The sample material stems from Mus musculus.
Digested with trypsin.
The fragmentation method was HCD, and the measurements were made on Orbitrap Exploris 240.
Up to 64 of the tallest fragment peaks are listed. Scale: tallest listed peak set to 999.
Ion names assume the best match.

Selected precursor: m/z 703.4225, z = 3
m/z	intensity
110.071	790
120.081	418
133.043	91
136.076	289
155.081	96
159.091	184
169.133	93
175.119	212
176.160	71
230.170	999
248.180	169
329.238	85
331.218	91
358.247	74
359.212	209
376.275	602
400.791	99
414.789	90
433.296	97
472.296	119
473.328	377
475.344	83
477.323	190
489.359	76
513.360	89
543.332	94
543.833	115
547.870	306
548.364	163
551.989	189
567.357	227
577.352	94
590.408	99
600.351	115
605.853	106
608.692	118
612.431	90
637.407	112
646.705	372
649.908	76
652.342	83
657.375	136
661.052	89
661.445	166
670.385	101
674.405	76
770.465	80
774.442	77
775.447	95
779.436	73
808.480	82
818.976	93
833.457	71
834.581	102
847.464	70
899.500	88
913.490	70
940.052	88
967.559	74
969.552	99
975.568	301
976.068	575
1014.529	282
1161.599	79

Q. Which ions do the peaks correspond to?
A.
376.275 → y1
834.581 → y3
547.870 → y5 2+
359.212 → b1
472.296 → b2
600.351 → b3
657.375 → b4
770.465 → b5
899.500 → b6
1014.529 → b7
1161.599 → b8
331.218 → a1
120.081 → immonium F
230.170 → tag ion

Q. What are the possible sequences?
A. (tmt)-ELQGLEDFITK(tmt)K(tmt)
Confidence in the match: high
Other candidates: -

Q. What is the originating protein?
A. Cytochrome P450 2A4 (Cyp2a4, P15392), residues 240 to 251 (shared; other genes: 1).

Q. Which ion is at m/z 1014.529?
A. That's b7 at m/z 1014.529, in other words the first 7 residues (ELQGLED), charge 1+.

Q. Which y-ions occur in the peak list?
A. y1, y3 and y5.

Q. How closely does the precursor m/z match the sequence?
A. The theoretical value, m/z 703.4239, yields a relative error of -1.9 ppm.